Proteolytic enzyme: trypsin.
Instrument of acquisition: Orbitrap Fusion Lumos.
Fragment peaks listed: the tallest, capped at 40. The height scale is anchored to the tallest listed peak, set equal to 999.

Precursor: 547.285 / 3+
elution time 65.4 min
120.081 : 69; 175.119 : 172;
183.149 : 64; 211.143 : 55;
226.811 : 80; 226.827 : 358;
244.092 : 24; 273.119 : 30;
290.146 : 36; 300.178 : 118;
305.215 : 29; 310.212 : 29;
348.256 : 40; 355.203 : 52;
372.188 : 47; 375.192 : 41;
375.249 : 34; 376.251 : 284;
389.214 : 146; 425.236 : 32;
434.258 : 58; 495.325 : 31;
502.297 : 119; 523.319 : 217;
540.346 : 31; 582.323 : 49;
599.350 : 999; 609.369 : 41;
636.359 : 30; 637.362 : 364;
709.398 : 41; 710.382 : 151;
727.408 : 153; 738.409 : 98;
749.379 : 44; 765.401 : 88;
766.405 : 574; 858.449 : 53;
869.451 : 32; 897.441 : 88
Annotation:
- 120.081: imm F
- 175.119: y1
- 183.149: internal-PI-CO
- 211.143: internal-PI
- 244.092: internal-NE
- 273.119: y2-NH3
- 290.146: y2
- 300.178: y5++
- 305.215: tag ion
- 310.212: internal-PIV
- 348.256: a1
- 355.203: y6-H2O++
- 372.188: y3-NH3
- 376.251: b1
- 389.214: y3
- 425.236: internal-PIVD
- 495.325: a2
- 502.297: y4
- 523.319: b2
- 582.323: y5-NH3
- 599.350: y5
- 609.369: a3
- 637.362: b3
- 709.398: y6-H2O
- 710.382: y6-NH3
- 727.408: y6
- 738.409: a4
- 749.379: b4-NH3
- 766.405: b4
Top hit: [TMTpro]-AFNEM[Oxidation]QPIVDR, 99%
Mods: a TMTpro tag on the N-terminus and oxidation on M5 | Monoisotopic mass: 1638.8360 Da | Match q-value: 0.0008 | Observed mass: 1638.833 Da